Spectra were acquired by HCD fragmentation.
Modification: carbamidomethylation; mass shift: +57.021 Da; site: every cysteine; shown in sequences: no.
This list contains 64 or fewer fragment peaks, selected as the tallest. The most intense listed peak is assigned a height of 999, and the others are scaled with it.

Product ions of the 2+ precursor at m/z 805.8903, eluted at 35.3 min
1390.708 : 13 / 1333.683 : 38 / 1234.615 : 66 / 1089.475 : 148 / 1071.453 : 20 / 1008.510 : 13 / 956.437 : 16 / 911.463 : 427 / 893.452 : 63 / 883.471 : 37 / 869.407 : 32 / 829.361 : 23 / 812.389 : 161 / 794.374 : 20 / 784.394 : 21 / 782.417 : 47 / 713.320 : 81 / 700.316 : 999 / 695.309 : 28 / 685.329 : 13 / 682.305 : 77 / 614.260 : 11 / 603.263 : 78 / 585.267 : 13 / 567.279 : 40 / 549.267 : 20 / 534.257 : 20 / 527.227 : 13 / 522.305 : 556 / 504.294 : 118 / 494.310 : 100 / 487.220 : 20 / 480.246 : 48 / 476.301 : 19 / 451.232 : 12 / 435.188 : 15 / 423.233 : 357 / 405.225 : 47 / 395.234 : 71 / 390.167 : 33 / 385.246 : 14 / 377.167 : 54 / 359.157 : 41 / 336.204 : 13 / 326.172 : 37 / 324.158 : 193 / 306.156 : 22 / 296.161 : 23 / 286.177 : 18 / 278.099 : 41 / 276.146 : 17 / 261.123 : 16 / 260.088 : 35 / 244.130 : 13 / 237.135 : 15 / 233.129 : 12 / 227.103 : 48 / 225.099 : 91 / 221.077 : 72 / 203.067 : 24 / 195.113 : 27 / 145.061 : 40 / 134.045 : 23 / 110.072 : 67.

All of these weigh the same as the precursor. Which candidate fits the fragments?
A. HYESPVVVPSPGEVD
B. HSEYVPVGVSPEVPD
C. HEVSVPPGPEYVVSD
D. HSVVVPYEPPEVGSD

Result: D, HSVVVPYEPPEVGSD.

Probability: 99%
Fragment ions: 134.05 -> y1 +D | 221.08 -> y2 +S | 278.10 -> y3 +G | 377.17 -> y4 +V | 603.26 -> y6 +PE | 700.32 -> y7 +P | 829.36 -> y8 +E | 1089.48 -> y10 +PY | 225.10 -> b2 +HS | 423.23 -> b4 +VV | 522.31 -> b5 +V | 782.42 -> b7 +PY | 911.46 -> b8 +E | 1008.51 -> b9 +P | 1234.62 -> b11 +PE | 1333.68 -> b12 +V | 1390.71 -> b13 +G | 203.07 -> y2-H2O | 260.09 -> y3-H2O | 359.16 -> y4-H2O | 682.31 -> y7-H2O | 306.16 -> b3-H2O | 405.23 -> b4-H2O | 504.29 -> b5-H2O | 893.45 -> b8-H2O | 494.31 -> a5 | 883.47 -> a8 | 145.06 -> GS internal | 195.11 -> PP internal | 227.10 -> EP internal | 233.13 -> PY-CO internal | 244.13 -> VGS internal | 261.12 -> PY internal | 286.18 -> SVV internal | 324.16 -> EPP internal | 326.17 -> PEV internal | 385.25 -> SVVV internal | 390.17 -> PYE internal | 480.25 -> PPEVG internal | 487.22 -> PYEP internal | 567.28 -> PPEVGS internal | 713.32 -> PYEPPE internal | 110.07 -> imm(H)